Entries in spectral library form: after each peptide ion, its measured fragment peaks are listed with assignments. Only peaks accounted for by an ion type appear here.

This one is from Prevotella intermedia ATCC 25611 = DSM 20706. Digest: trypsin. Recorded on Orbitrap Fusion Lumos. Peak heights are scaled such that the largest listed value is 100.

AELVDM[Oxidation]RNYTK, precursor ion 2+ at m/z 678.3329
1) 201.087 / 100 = b2
2) 646.336 / 61 = p-CH4SO^2
3) 129.102 / 49 = y1-H2O
4) 314.171 / 49 = b3
5) 147.113 / 47 = y1
6) 173.092 / 47 = a2
7) 136.076 / 45 = immonium Y
8) 879.433 / 41 = y7-CH4SO
9) 764.407 / 27 = y6-CH4SO
10) 943.430 / 26 = y7
11) 248.161 / 24 = y2
12) 578.796 / 23 = y9^2 iso1
13) 130.086 / 22 = y1-NH3
14) 978.501 / 20 = y8-CH4SO
15) 546.296 / 19 = y9-CH4SO^2
16) 828.403 / 19 = y6
17) 578.296 / 18 = y9^2
18) 1042.496 / 16 = y8
19) 1091.579 / 14 = y9-CH4SO
20) 328.186 / 10 = int LVD
21) 382.706 / 10 = y6-CH4SO^2
22) 489.754 / 10 = y8-CH4SO^2
23) 102.055 / 10 = immonium E
24) 286.176 / 9 = a3
25) 1155.574 / 9 = y9
26) 414.706 / 9 = y6^2
27) 569.786 / 7 = y9-NH3^2
28) 521.751 / 7 = y8^2
29) 1145.562 / 7 = b10-CH4SO
30) 1146.564 / 7 = b10-CH4SO iso1
31) 1209.550 / 6 = b10
32) 411.225 / 6 = y3
33) 926.409 / 6 = y7-NH3
34) 525.265 / 5 = y4
Match probability: 99%

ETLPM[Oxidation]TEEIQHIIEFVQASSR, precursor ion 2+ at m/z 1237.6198
1) 1036.541 / 100 = y9
2) 1286.684 / 90 = y11
3) 1034.027 / 82 = y18-CH4SO^2
4) 1149.625 / 67 = y10
5) 1414.742 / 64 = y12
6) 1066.529 / 55 = y18^2 iso1
7) 923.457 / 50 = y8
8) 794.415 / 42 = y7
9) 1066.026 / 36 = y18^2
10) 548.278 / 32 = y5
11) 1528.828 / 27 = y13 iso1
12) 647.346 / 25 = y6
13) 245.094 / 25 = int PM[Oxidation]
14) 1527.826 / 24 = y13
15) 604.228 / 23 = int PM[Oxidation]TEE
16) 1656.871 / 20 = y14
17) 420.219 / 19 = y4
18) 475.185 / 15 = int PM[Oxidation]TE
19) 1397.725 / 15 = y12-NH3
20) 1229.114 / 15 = p-H2O^2 iso1
21) 213.086 / 15 = b2-H2O
22) 349.182 / 14 = y3
23) 175.118 / 14 = y1
24) 1785.908 / 14 = y15
25) 1887.957 / 13 = y16 iso1
26) 231.097 / 11 = b2
27) 326.170 / 11 = b3-H2O
28) 346.142 / 11 = int PM[Oxidation]T
29) 943.984 / 10 = y16^2
30) 717.311 / 10 = int PM[Oxidation]TEEI
31) 1057.019 / 9 = y18-H2O^2
32) 1886.961 / 9 = y16
33) 1228.616 / 9 = p-H2O^2
34) 1396.729 / 8 = y12-H2O
35) 262.150 / 8 = y2
36) 1261.608 / 7 = b11-CH4SO
37) 531.252 / 6 = y5-NH3
38) 1970.996 / 6 = y17-CH4SO iso1
39) 929.390 / 6 = b8-H2O
40) 1374.695 / 6 = b12-CH4SO
41) 935.474 / 6 = y16-NH3^2
42) 1325.604 / 5 = b11
43) 671.310 / 5 = b6-H2O
44) 1269.667 / 5 = y11-NH3
45) 1268.680 / 5 = y11-H2O
46) 1438.693 / 5 = b12
47) 423.223 / 5 = b4-H2O
48) 328.132 / 4 = int PM[Oxidation]T-H2O
49) 934.978 / 4 = y16-H2O^2
50) 828.934 / 4 = y14^2
51) 360.139 / 4 = int TEE
52) 203.102 / 4 = a2
53) 905.453 / 4 = y8-H2O
54) 625.318 / 4 = b6-CH4SO
55) 1551.778 / 4 = b13
56) 1970.002 / 4 = y17-CH4SO
57) 996.491 / 4 = b9-CH4SO
Match probability: 99%

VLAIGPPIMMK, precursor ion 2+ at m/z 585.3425
1) 773.404 / 100 = y7
2) 213.160 / 94 = b2
3) 185.165 / 82 = a2
4) 86.096 / 62 = immonium L/I
5) 957.524 / 62 = y9
6) 284.197 / 59 = b3
7) 716.382 / 50 = y6
8) 129.102 / 29 = y1-H2O
9) 886.487 / 28 = y8
10) 157.133 / 25 = int LA-CO
11) 147.112 / 17 = y1
12) 619.330 / 16 = y5
13) 409.193 / 13 = y3
14) 185.128 / 12 = int LA
15) 171.113 / 12 = int IG
16) 365.218 / 11 = int IGPP
17) 143.118 / 7 = int IG-CO
18) 183.149 / 7 = int PI-CO
19) 84.080 / 7 = immonium K-NH3
20) 439.237 / 6 = int PPIM
21) 308.197 / 6 = int PPI
22) 130.086 / 6 = y1-NH3
23) 242.149 / 6 = int AIG
24) 155.081 / 5 = int GP
25) 358.694 / 5 = y6^2
26) 252.135 / 5 = int GPP
27) 570.279 / 4 = int PPIMM
28) 211.144 / 4 = int PI
29) 278.153 / 4 = y2
30) 1070.611 / 4 = y10
Match probability: 99%

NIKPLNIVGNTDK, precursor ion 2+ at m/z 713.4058
1) 1070.581 / 100 = y10
2) 129.102 / 78 = y1-H2O
3) 200.139 / 66 = a2
4) 599.843 / 27 = y11^2
5) 534.252 / 22 = y5
6) 228.134 / 17 = b2
7) 633.319 / 16 = y6
8) 1198.676 / 12 = y11
9) 438.271 / 11 = b8-NH3^2
10) 325.187 / 9 = int PLN
11) 1053.562 / 8 = y10-NH3
12) 860.445 / 8 = y8
13) 1052.571 / 8 = y10-H2O
14) 147.113 / 7 = y1
15) 973.529 / 7 = y9
16) 537.339 / 7 = int PLNIV
17) 591.333 / 6 = y11-NH3^2
18) 746.403 / 5 = y7
19) 262.140 / 5 = y2
20) 242.186 / 5 = int IK
21) 477.231 / 4 = y4
22) 566.365 / 4 = b5
23) 535.795 / 4 = y10^2
24) 1181.656 / 4 = y11-NH3
25) 704.894 / 3 = p-NH3^2
26) 130.086 / 3 = y1-NH3
27) 590.837 / 3 = y11-H2O^2
28) 339.202 / 3 = b3-NH3
29) 363.188 / 3 = y3
30) 211.107 / 3 = b2-NH3
31) 157.097 / 2 = int VG
32) 183.149 / 2 = int PL-CO
33) 453.282 / 2 = b4
34) 216.098 / 2 = int NT
35) 793.494 / 2 = b7
36) 843.422 / 2 = y8-NH3
37) 211.144 / 2 = int PL
38) 680.409 / 2 = b6
39) 516.242 / 2 = y5-H2O
40) 436.254 / 1 = b4-NH3
41) 892.555 / 1 = b8
42) 517.225 / 1 = y5-NH3
43) 339.239 / 1 = int IKP
44) 615.308 / 1 = y6-H2O
45) 356.230 / 1 = b3
46) 594.361 / 1 = int PLNIVG
47) 704.398 / 1 = p-H2O^2
48) 549.338 / 1 = b5-NH3
Match probability: 99%